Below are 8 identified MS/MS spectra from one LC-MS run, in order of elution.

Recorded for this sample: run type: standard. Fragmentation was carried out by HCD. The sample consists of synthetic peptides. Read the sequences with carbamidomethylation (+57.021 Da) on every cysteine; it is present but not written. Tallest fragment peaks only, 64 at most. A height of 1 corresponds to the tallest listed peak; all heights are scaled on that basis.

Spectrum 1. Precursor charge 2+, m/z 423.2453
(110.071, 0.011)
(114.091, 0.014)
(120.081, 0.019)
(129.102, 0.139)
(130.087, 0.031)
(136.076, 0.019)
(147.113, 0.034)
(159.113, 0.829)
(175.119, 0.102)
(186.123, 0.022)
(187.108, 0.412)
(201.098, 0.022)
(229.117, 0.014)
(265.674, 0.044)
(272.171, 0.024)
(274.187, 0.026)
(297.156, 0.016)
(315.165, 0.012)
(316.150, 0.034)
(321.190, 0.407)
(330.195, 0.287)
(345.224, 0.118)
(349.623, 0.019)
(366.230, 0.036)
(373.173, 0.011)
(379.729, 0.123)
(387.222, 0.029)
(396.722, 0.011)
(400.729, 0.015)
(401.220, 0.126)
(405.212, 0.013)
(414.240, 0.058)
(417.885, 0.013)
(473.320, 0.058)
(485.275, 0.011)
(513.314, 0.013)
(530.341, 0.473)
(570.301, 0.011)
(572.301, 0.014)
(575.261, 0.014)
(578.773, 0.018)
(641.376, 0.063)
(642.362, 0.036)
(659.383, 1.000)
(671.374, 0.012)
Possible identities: {"SVEGKAVR": "99%"}
Matched intensity: 87%
Stretches of unproven order: none
Peak labels:
159.11: a2
175.12: y1
186.12: int GK
187.11: b2
229.12: int VE
265.67: y5++
274.19: y2
297.16: int EGK-H2O
315.17: int EGK
316.15: b3
321.19: y6-H2O++
330.20: y6++
345.22: y3
373.17: b4
379.73: y7++
414.24: precursor-H2O++
473.32: y4
513.31: y5-NH3
530.34: y5
572.30: b6
641.38: y6-H2O
642.36: y6-NH3
659.38: y6
671.37: b7

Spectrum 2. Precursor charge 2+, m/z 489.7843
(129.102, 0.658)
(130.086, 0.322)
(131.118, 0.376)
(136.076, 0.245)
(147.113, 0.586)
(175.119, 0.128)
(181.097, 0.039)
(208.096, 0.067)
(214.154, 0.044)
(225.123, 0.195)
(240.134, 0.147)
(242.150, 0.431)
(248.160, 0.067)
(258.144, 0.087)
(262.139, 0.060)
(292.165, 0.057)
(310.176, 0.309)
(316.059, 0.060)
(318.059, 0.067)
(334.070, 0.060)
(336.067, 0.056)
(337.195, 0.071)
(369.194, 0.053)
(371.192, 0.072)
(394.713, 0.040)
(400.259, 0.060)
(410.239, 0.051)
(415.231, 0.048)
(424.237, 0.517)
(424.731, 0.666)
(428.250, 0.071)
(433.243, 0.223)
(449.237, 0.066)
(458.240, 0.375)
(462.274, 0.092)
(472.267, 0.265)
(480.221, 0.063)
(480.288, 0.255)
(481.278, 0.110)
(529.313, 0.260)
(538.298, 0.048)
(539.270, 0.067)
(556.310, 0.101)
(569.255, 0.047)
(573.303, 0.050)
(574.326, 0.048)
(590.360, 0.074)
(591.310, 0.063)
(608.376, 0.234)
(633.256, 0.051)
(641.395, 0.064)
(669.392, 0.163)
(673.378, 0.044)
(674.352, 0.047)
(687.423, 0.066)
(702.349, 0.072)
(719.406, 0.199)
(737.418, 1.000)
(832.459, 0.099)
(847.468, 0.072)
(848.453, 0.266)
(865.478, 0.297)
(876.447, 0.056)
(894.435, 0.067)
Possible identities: {"LQEKGIYK": "99%"}
Matched intensity: 68%
Stretches of unproven order: K4-G5
Peak labels:
129.10: y1-H2O
130.09: y1-NH3
136.08: Y immonium
147.11: y1
214.15: a2
225.12: b2-NH3
240.13: int EK-H2O
242.15: b2
258.14: int EK
292.17: y2-H2O
310.18: y2
371.19: b3
424.24: y7-H2O++
424.73: y7-NH3++
428.25: int EKGI
433.24: y7++
462.27: y4-H2O
538.30: b5-H2O
556.31: b5
608.38: y5
641.40: a6
669.39: b6
719.41: y6-H2O
737.42: y6
832.46: b7
847.47: y7-H2O
848.45: y7-NH3
865.48: y7

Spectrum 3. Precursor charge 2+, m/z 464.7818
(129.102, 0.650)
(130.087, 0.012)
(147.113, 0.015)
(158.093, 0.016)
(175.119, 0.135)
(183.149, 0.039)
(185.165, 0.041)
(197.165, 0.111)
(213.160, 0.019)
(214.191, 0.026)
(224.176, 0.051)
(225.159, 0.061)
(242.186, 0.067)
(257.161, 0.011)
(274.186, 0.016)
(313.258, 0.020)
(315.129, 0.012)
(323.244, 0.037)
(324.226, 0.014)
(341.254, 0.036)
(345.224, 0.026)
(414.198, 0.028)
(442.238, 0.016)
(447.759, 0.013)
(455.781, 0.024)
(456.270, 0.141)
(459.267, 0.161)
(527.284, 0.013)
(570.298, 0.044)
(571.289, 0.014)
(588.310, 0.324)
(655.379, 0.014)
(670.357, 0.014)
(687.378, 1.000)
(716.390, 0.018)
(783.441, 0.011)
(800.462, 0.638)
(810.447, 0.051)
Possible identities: {"KLVENAVR": "99%"}
Matched intensity: 77%
Stretches of unproven order: none
Peak labels:
158.09: y1-NH3
175.12: y1
185.17: int LV-CO
213.16: int LV
214.19: a2
224.18: b2-H2O
225.16: b2-NH3
242.19: b2
257.16: y2-NH3
274.19: y2
313.26: a3
315.13: int ENA
323.24: b3-H2O
324.23: b3-NH3
341.25: b3
345.22: y3
414.20: int VENA
442.24: y4-NH3
455.78: precursor-H2O++
456.27: precursor-NH3++
459.27: y4
570.30: y5-H2O
571.29: y5-NH3
588.31: y5
655.38: b6
670.36: y6-NH3
687.38: y6
783.44: y7-NH3
800.46: y7

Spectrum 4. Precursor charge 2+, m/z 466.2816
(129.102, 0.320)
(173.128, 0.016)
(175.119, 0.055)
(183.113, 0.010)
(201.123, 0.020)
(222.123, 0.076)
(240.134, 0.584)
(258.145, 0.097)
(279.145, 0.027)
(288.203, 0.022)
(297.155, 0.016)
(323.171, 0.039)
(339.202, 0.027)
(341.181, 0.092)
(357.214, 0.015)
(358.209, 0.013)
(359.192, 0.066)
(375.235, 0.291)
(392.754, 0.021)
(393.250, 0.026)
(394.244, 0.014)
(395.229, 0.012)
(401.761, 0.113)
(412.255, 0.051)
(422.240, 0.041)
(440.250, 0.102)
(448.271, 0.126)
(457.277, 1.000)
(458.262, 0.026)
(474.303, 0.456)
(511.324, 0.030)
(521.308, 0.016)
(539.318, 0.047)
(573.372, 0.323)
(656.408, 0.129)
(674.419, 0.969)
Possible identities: {"EKTVVSIR": "99%"}
Matched intensity: 85%
Stretches of unproven order: none
Peak labels:
173.13: int TV-CO
175.12: y1
183.11: int TV-H2O
201.12: int TV
240.13: b2-H2O
258.15: b2
288.20: y2
341.18: b3-H2O
358.21: y3-NH3
359.19: b3
375.24: y3
392.75: y7-H2O++
393.25: y7-NH3++
401.76: y7++
440.25: b4-H2O
457.28: precursor-H2O++
458.26: b4
474.30: y4
539.32: b5-H2O
573.37: y5
656.41: y6-H2O
674.42: y6

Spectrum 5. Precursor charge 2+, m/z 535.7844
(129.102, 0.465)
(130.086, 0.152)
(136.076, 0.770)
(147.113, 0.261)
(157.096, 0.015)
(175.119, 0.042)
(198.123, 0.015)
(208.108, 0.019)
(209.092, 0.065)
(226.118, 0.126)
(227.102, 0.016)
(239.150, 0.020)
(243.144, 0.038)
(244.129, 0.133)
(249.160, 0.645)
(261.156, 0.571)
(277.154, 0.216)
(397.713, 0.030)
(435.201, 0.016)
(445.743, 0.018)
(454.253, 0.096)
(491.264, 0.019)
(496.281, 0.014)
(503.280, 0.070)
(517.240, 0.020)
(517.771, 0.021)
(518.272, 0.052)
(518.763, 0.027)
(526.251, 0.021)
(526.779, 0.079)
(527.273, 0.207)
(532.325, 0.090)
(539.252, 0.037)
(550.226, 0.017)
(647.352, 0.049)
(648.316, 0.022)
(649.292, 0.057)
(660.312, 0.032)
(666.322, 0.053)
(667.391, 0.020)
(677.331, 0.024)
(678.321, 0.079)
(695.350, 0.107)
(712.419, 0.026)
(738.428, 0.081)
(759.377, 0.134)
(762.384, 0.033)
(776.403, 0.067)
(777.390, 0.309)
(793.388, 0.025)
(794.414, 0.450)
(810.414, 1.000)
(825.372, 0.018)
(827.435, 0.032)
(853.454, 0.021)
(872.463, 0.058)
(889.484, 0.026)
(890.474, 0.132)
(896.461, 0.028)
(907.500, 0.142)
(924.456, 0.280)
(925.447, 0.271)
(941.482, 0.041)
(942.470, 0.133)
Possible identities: {"YLVRYDNK": "99%"}
Matched intensity: 80%
Stretches of unproven order: Y5-D6
Peak labels:
129.10: y1-H2O
130.09: y1-NH3
136.08: Y immonium
147.11: y1
243.14: y2-H2O
244.13: y2-NH3
249.16: a2
261.16: y2
277.15: b2
397.71: y6++
435.20: int RYD
445.74: y7-NH3++
454.25: y7++
526.78: precursor-H2O++
527.27: precursor-NH3++
532.33: b4
539.25: y4
677.33: y5-H2O
678.32: y5-NH3
695.35: y5
776.40: y6-H2O
777.39: y6-NH3
793.39: b6-NH3
794.41: y6
810.41: b6
889.48: y7-H2O
890.47: y7-NH3
896.46: a7
907.50: y7
924.46: b7

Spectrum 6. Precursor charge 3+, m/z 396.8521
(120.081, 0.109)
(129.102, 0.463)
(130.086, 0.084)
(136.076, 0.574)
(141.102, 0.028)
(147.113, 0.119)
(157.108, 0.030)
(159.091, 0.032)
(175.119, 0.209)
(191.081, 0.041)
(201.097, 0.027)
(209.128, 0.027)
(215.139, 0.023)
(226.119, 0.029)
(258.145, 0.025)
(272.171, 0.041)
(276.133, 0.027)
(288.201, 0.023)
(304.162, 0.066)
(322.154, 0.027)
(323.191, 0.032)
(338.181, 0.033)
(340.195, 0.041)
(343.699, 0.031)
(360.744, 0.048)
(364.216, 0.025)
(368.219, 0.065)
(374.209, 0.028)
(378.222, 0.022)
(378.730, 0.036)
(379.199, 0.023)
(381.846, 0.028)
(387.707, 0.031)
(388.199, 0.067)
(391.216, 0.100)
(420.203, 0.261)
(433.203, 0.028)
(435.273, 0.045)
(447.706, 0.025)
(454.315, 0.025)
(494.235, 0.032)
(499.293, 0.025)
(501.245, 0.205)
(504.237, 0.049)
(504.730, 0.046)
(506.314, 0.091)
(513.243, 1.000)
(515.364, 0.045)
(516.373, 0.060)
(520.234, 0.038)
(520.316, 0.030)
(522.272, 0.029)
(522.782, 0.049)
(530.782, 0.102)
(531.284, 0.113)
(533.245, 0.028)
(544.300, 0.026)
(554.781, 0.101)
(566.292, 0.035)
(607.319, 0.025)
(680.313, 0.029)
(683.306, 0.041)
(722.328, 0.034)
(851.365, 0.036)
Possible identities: {"YWRYSEER": "99%"}
Matched intensity: 46%
Stretches of unproven order: none
Peak labels:
136.08: Y immonium
157.11: y1-H2O
159.09: W immonium
175.12: y1
304.16: y2
322.15: a2
420.20: y6++
433.20: y3
504.24: y7-H2O++
504.73: y7-NH3++
513.24: y7++
520.23: y4
683.31: y5

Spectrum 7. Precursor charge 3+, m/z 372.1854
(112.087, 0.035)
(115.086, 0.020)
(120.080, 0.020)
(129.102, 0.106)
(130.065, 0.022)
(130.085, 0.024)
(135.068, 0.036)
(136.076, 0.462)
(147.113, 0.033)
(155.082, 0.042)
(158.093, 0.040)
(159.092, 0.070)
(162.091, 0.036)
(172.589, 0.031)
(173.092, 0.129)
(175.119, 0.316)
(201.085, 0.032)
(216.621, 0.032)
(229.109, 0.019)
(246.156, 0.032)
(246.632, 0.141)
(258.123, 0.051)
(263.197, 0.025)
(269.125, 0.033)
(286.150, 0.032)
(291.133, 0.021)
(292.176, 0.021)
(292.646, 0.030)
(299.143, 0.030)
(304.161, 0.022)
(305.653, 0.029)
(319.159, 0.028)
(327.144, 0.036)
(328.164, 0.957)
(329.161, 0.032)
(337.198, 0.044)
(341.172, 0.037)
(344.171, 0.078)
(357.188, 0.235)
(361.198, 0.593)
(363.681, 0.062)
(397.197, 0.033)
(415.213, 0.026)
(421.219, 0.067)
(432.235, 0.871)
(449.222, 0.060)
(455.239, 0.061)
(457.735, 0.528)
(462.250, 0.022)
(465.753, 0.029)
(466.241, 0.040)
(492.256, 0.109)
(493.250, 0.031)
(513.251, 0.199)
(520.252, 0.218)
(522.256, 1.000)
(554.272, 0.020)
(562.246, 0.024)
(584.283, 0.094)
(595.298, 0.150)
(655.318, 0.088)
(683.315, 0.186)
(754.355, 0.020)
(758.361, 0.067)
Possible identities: {"AERYYAWR": "99%"}
Matched intensity: 71%
Stretches of unproven order: none
Peak labels:
112.09: R-NH3 immonium
136.08: Y immonium
158.09: y1-NH3
159.09: W immonium
172.59: y2-NH3++
173.09: a2
175.12: y1
201.09: b2
216.62: y3++
258.12: int AW
286.15: int ER
344.17: y2-NH3
357.19: b3
361.20: y2
415.21: y3-NH3
432.24: y3
449.22: y6-NH3++
457.74: y6++
492.26: a4
513.25: y7-H2O++
520.25: b4
522.26: y7++
554.27: int RYYA
595.30: y4
655.32: a5
683.32: b5
754.36: b6
758.36: y5

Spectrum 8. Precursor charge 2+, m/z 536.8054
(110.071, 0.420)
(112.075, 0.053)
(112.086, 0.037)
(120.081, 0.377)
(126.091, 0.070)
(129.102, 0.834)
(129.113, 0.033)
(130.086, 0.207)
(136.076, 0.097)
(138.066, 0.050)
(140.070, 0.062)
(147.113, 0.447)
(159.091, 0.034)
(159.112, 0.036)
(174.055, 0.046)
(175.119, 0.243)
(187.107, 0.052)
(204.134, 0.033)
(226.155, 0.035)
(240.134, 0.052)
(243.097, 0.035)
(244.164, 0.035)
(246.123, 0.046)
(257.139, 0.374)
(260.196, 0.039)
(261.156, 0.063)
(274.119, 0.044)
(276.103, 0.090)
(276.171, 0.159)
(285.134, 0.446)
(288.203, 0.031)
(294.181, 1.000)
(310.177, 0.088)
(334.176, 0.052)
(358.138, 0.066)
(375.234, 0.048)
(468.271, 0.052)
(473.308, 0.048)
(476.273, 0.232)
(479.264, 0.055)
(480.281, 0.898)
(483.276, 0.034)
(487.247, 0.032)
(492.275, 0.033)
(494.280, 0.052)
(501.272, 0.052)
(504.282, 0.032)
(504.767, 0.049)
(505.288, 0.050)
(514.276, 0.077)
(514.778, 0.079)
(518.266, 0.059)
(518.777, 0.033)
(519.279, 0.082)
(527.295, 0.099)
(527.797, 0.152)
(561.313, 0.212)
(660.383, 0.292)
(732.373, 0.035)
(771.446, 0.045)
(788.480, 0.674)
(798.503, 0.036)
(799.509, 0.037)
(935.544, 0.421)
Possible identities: {"HFKVWSLR": "99%"}
Matched intensity: 40%
Stretches of unproven order: none
Peak labels:
110.07: H immonium
112.09: R-NH3 immonium
120.08: F immonium
129.11: R immonium
159.09: W immonium
175.12: y1
257.14: a2
285.13: b2
288.20: y2
375.23: y3
468.27: y7++
527.80: precursor-H2O++
561.31: y4
660.38: y5
771.45: y6-NH3
788.48: y6
935.54: y7